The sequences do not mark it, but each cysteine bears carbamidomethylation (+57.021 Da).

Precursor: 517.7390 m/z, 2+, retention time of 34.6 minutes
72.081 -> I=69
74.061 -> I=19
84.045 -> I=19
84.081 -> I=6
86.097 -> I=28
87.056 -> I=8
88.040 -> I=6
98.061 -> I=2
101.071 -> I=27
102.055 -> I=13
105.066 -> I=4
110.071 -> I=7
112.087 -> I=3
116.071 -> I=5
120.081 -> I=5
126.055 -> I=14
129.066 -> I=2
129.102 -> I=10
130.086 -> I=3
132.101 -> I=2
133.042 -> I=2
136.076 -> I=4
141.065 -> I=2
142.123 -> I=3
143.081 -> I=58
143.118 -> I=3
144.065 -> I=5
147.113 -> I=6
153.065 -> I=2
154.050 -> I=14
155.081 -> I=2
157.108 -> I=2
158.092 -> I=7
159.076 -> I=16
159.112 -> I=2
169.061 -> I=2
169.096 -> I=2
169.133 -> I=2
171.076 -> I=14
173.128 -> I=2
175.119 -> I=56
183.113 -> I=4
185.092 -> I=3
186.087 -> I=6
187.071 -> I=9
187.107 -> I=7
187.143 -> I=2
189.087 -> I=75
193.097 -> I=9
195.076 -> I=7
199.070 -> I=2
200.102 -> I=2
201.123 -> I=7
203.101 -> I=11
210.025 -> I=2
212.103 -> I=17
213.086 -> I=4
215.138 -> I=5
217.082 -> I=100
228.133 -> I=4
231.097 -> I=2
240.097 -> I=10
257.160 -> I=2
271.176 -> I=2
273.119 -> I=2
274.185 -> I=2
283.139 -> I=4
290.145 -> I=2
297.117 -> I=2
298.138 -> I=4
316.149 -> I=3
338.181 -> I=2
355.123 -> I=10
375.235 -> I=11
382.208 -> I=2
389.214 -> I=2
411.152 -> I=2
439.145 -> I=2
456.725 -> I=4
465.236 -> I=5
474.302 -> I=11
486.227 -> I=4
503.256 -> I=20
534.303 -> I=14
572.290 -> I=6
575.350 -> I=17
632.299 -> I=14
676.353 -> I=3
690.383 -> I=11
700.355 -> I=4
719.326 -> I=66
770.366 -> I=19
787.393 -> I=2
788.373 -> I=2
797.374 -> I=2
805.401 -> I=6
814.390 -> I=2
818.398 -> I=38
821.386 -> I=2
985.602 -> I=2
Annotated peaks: 175.119 y1; 290.145 y2; 389.214 y3; 503.256 y4; 632.299 y5; 719.326 y6; 818.398 y7; 217.082 b2; 316.149 b3; 157.108 y1-H2O; 158.092 y1-NH3; 273.119 y2-NH3; 486.227 y4-NH3; 199.070 b2-H2O; 298.138 b3-H2O; 189.087 a2; 159.112 int VS-CO; 169.096 int VS-H2O; 187.107 int VS; 72.081 immonium V; 84.045 immonium E-H2O; 87.056 immonium N; 88.040 immonium D; 102.055 immonium E; 112.087 immonium R-NH3
Assignment: SEVSENVDR - firm, 99%
Formula: C40H67N13O19
Theoretical neutral mass: 1033.4676 Da
Mass error: -4.0 ppm
From protein: Nebulin isoform X1 (neb, A0AC58GGB3)
Organism: Danio rerio
Order taken from the database: S1-E2

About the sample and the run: The sample originates from Danio rerio. The sample: material: whole larvae; time: 6 days post fertilization. Peptides were generated by digestion with trypsin. Spectrometer: Q Exactive.